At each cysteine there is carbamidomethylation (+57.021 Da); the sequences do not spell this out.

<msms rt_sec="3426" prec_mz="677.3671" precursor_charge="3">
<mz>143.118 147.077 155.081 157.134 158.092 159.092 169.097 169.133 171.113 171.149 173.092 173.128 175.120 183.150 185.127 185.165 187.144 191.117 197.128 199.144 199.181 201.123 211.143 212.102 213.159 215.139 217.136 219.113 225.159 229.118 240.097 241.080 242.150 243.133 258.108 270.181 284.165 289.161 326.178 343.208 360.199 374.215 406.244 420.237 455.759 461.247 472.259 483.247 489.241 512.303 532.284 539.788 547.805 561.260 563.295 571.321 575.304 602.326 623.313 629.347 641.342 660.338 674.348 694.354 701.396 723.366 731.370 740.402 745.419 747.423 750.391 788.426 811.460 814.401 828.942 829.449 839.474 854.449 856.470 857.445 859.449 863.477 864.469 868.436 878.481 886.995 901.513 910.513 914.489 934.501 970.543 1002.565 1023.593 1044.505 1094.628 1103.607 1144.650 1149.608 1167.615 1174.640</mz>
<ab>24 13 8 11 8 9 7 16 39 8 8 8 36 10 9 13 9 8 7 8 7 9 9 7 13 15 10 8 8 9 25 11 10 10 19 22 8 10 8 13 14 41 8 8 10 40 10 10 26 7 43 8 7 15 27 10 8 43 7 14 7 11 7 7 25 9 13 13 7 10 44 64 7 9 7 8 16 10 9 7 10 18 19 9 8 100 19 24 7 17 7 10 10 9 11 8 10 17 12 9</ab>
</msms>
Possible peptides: {"EQPLFRDPLALAFATAGGR": "firm"}
Molecular formula: C92H144N26O26; Matched intensity: 31%; Bond coverage: 9 of 18; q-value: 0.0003; Observed mass: 2029.079 Da
Peak identities: 158.09 = y1-NH3+, 175.12 = y1+, 240.10 = b2-H2O+, 241.08 = b2-NH3+, 258.11 = b2+, 289.16 = y3+, 360.20 = y4+, 461.25 = y5+, 483.25 = b8-H2O++, 532.28 = y6+, 539.79 = b9-H2O++, 575.30 = b10-H2O++, 750.39 = y8+, 863.48 = y9+, 868.44 = b7-H2O+, 878.48 = y17-NH3++, 887.00 = y17++, 1144.65 = y12+, 1149.61 = b10-H2O+, 1167.62 = b10+

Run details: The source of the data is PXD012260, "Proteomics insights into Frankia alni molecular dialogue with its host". Species sampled: Frankia alni ACN14a. Sample details: strain: ACN14a. Proteins were cut into peptides with trypsin. Instrument of acquisition: Q Exactive.